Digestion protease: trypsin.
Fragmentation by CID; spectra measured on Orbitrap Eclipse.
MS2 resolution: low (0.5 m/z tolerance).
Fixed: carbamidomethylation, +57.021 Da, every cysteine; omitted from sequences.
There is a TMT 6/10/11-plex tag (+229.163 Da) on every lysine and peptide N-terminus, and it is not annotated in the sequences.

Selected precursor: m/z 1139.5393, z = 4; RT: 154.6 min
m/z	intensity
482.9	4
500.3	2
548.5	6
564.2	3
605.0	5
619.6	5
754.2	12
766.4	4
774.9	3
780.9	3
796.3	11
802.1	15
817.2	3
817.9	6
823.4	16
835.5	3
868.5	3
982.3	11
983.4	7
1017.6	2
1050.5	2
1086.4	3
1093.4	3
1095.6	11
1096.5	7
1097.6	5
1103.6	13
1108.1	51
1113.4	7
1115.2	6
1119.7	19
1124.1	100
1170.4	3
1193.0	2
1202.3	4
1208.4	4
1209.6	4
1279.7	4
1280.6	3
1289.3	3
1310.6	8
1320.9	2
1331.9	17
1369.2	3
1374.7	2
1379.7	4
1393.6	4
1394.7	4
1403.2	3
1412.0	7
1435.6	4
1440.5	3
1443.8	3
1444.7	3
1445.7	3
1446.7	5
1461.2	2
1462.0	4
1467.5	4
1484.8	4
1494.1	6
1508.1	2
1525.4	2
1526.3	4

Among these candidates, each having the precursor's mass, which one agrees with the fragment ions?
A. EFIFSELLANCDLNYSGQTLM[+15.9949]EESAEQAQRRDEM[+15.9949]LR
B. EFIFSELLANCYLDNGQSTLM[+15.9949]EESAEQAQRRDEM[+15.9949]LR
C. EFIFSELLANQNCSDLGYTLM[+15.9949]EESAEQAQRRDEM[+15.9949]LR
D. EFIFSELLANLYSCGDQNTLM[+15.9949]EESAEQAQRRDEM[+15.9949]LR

(D)
Count of matched b and y ions: 15 for A, 14 for B, 15 for C and 18 for D.

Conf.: confident
Annotation: 564.2 (y4), 754.2 (b11 2+), 766.4 (b4), 823.4 (y20 3+), 982.3 (b6), 983.4 (b6 iso1), 1095.6 (b7), 1096.5 (b7 iso1), 1119.7 (y8), 1279.7 (b9), 1280.6 (b9 iso1), 1393.6 (b10), 1394.7 (b10 iso1), 1443.8 (y24 2+)